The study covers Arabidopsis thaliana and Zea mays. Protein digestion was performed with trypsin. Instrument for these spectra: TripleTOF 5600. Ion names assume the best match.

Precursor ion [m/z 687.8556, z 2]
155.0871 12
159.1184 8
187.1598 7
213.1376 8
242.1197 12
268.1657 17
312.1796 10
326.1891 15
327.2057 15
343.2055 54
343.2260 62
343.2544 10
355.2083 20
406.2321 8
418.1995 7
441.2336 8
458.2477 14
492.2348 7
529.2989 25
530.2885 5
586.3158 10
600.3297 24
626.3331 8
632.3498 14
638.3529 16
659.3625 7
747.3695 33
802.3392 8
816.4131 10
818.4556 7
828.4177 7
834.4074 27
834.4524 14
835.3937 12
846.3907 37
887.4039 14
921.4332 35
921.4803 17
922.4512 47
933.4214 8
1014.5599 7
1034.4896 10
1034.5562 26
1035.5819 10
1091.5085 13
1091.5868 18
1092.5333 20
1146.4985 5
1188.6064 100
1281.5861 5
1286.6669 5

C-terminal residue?
Arginine [R].

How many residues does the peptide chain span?
Residue count: 14.

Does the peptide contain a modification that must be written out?
No modification to report.

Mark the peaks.
343.21 (y3 +PAR) | 458.25 (y4 +D) | 600.33 (y6 +AA) | 747.37 (y7 +F) | 834.41 (y8 +S) | 921.43 (y9 +S) | 1034.56 (y10 +L) | 1091.59 (y11 +G) | 1188.61 (y12 +P) | 326.19 (y3-NH3) | 816.41 (y8-H2O) | 828.42 (b9-H2O) | 159.12 (a2) | 268.17 (internal PGL)

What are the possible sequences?
VSPGLSSFAADPAR (99%)

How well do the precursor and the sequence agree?
Against the calculated m/z of 687.8542, the error is +2.0 ppm.

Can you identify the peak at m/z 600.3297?
m/z: 600.3297 | Ion: y6 | Description: the last 6 residues (AADPAR), charge 1+